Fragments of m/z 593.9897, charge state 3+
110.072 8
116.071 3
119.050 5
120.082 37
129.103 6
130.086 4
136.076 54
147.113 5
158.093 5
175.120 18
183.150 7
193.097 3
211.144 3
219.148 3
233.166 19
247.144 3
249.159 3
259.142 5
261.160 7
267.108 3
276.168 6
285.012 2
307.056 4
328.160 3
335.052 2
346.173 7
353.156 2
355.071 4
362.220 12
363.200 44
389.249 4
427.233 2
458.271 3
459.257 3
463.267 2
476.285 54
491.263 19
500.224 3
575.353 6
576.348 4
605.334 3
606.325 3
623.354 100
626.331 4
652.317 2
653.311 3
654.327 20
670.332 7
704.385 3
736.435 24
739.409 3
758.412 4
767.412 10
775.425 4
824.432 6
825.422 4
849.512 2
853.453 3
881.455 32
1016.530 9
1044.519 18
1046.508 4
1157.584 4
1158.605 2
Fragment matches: 175.120 [y1] | 276.168 [y2] | 363.200 [y3] | 476.285 [y4] | 623.354 [y5] | 736.435 [y6] | 654.327 [b5] | 767.412 [b6] | 824.432 [b7] | 881.455 [b8] | 1044.519 [b9] | 158.093 [y1-NH3] | 259.142 [y2-NH3] | 346.173 [y3-NH3] | 458.271 [y4-H2O] | 459.257 [y4-NH3] | 606.325 [y5-NH3] | 626.331 [a5] | 1016.530 [a9] | 233.166 [int FI-CO] | 261.160 [int FI] | 267.108 [int HE] | 110.072 [imm. H] | 120.082 [imm. F] | 136.076 [imm. Y]
Sequence: [Acetyl]-VVHEFIGGYIFLSTR (near certain)
Monoisotopic mass: 1778.9356 Da
Mass error: +6.6 ppm
Intensity explained: 76%
Species: Homo sapiens
Measured neutral mass: 1778.947 Da
Order not fixed by the main ion series: V1-F5

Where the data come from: Sample organism: Homo sapiens. The proteins underwent trypsin digestion. Ions fragmented via HCD.